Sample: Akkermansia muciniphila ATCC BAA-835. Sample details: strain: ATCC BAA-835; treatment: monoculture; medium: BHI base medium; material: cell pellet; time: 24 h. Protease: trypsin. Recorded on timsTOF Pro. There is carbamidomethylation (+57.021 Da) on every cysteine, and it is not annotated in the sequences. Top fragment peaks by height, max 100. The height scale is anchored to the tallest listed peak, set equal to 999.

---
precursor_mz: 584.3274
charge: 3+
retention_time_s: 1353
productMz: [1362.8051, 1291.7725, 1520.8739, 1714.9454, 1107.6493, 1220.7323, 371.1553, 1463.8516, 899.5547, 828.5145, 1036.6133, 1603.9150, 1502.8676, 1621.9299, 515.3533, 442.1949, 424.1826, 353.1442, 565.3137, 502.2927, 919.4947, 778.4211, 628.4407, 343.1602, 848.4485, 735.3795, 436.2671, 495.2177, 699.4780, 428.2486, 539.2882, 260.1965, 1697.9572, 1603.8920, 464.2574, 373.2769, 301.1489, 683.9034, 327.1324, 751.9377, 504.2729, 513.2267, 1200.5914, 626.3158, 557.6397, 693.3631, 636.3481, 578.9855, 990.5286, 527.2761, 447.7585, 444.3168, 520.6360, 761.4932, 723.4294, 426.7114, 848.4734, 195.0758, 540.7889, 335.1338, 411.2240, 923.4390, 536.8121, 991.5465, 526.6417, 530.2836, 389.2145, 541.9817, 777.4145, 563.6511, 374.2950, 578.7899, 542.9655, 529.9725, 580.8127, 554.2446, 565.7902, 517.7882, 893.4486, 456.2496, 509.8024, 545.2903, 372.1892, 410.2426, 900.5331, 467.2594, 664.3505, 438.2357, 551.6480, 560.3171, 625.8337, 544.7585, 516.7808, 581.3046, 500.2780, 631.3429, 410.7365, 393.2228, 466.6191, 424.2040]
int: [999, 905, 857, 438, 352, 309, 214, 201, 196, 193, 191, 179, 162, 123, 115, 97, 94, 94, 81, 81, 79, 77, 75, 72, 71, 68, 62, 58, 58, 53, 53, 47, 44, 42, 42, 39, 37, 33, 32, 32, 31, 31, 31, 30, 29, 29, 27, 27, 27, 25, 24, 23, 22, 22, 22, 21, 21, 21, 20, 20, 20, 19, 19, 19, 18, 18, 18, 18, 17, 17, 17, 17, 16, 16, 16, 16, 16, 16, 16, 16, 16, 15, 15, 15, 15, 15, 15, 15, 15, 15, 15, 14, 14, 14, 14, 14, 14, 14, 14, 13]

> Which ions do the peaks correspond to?
260.1965: y_2, 373.2769: y_3, 444.3168: y_4, 515.3533: y_5, 628.4407: y_6, 699.4780: y_7, 828.5145: y_8, 899.5547: y_9, 1036.6133: y_10, 1107.6493: y_11, 1220.7323: y_12, 1291.7725: y_13, 1362.8051: y_14, 1463.8516: y_15, 1520.8739: y_16, 1621.9299: y_17, 426.7114: b_9 2+, 509.8024: y_10-H2O 2+, 723.4294: y_15-H2O 2+, 1502.8676: y_16-H2O, 751.9377: y_16-H2O 2+, 1603.9150: y_17-H2O, 371.1553: b_4-H2O, 442.1949: b_5-H2O, 513.2267: b_6-H2O, 626.3158: b_7-H2O, 301.1489: internal-GTAA, 393.2228: internal-ALAH

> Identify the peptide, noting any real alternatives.
ETGTAALAHAEALAALLK (confident, 99%)

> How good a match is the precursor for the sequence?
The expected m/z is 584.3281, making the error -1.2 ppm.

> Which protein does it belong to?
Phage holin family protein (Amuc_0163, B2ULW3), residues 31 to 48.

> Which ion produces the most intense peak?
Peak at m/z 1362.8051, assigned y_14: the last 14 residues (AALAHAEALAALLK), charge 1+.